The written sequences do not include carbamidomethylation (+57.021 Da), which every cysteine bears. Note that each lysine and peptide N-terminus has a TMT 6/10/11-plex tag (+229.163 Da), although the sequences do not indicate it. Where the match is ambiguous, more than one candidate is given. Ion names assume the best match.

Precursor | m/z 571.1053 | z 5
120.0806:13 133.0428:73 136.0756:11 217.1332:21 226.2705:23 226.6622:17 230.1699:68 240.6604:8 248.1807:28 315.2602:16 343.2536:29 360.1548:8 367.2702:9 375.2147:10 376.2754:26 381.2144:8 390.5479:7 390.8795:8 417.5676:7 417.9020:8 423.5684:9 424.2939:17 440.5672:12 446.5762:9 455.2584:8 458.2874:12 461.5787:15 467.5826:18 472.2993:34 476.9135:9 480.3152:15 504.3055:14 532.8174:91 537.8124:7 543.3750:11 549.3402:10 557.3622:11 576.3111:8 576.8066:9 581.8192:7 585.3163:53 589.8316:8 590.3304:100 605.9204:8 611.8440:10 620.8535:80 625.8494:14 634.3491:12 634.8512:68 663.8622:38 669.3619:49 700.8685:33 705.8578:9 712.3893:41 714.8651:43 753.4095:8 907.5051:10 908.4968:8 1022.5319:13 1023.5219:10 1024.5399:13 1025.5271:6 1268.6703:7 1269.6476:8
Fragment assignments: y1+ (376.2754), y2++ (367.2702), y3++ (424.2939), y4++ (504.3055), y5++ (532.8174), y6++ (590.3304), y7++ (663.8622), y8++ (712.3893), b1+ (343.2536), b2+ (480.3152), b2++ (240.6604), b5+ (753.4095), b6++ (455.2584), b8++ (585.3163), b8+++ (390.5479), b9++ (634.8512), b9+++ (423.5684), b10++ (714.8651), b10+++ (476.9135), y6-NH3++ (581.8192), b8-H2O++ (576.3111), b8-NH3++ (576.8066), b9-H2O++ (625.8494), b10-H2O++ (705.8578), a1+ (315.2602), int. PFD (360.1548), imm F (120.0806), imm C(cam) (133.0428), imm Y (136.0756), cleaved tag (230.1699), b8+++ 13C (390.8795)
Match: IHTGDRPYVCPFDGCNKK [0.99]
Modifications: only the fixed ones
Formula: C117[13C]12H202N31[15N]3O34S2
Intensity explained: 61%
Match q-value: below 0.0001
Protein match: Transcriptional repressor protein YY1 (YY1, P25490)
Residues: 376-393
Precursor neutral mass: 2850.490 Da
Residues whose order the peaks leave open: T3-D5, P7-Y8

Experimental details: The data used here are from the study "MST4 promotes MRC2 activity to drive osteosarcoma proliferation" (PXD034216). Organism(s): Homo sapiens. Enzyme: trypsin. Recorded with HCD fragmentation (instrument: Orbitrap Fusion).